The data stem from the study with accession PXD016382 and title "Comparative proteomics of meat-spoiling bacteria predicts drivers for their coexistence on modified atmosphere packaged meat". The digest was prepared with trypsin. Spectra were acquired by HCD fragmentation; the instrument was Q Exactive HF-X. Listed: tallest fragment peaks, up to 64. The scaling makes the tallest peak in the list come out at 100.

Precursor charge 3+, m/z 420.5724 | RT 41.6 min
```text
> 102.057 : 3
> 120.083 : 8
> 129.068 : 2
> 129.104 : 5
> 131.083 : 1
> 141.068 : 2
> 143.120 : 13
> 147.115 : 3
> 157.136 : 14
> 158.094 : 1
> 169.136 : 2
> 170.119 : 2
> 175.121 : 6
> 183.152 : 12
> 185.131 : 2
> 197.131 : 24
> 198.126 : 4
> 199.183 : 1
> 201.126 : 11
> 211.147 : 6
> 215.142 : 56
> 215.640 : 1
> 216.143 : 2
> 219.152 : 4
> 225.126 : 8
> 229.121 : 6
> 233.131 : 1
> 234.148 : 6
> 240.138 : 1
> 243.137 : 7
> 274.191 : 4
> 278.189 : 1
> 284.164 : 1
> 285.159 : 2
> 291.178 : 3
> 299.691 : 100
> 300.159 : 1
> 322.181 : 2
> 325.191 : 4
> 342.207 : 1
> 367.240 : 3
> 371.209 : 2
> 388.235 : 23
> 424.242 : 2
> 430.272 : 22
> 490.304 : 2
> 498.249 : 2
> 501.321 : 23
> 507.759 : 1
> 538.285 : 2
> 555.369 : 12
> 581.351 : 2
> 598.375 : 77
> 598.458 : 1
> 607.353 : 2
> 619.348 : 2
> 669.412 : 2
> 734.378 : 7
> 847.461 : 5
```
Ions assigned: 147.115 y1 | 490.304 y5 | 619.348 y6 | 734.378 y7 | 847.461 y8 | 185.131 b2 | 300.159 b3 | 129.104 y1-18 | 157.136 a2 | 102.057 immonium E
Candidates:
- AIDLLDEAGSKK [good]
Modified residues: none; Calculated monoisotopic mass: 1258.6769 Da; From protein: ATP-dependent Clp protease ATP-binding subunit (RAK27_07460, A0AAW9K242); Measured neutral mass: 1258.695 Da; Order taken from the database: A1-I2, A8-K11